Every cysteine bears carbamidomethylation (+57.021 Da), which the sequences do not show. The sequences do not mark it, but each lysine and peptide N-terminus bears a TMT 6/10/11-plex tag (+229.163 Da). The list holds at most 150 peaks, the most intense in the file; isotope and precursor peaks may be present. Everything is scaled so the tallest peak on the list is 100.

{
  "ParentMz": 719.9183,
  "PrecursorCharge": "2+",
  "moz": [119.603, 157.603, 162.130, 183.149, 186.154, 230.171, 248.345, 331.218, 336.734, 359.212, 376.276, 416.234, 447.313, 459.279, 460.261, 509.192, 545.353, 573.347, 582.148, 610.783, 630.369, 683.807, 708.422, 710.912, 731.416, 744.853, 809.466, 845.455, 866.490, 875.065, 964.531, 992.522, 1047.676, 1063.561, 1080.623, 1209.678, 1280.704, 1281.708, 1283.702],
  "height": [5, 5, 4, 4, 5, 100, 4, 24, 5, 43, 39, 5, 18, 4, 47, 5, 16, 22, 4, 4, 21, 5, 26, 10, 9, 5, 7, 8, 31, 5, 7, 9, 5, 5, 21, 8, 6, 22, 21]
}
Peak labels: 230.171 [whole tag] | 460.261 [b(2)] | 359.212 [b(1)] | 376.276 [y(1)] | 866.490 [y(7)] | 708.422 [y(5)] | 331.218 [a(1)] | 573.347 [b(3)] | 630.369 [b(4)] | 1080.623 [y(9)] | 447.313 [y(2)] | 545.353 [a(3)] | 710.912 [precursor-H2O(2+)] | 731.416 [b(5)] | 992.522 [b(8)] | 845.455 [b(7)] | 964.531 [a(8)] | 809.466 [y(6)] | 1063.561 [b(9)]
Suggested sequence: ETIGTGGFAK (0.99)
Modified residues: only the fixed ones
Monoisotopic mass: 1437.8233 Da
Precursor mass error: -0.9 ppm
Intensity explained: 78%
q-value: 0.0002
Neutral mass: 1437.822 Da

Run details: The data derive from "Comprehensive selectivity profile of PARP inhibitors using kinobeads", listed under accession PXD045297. The biological source of the sample is Homo sapiens. The sample: material: lysate mix of HEK293, K-562, HepG2 cells and placenta; method: kinobeads pull-down, TMT labelled. The protease used was trypsin.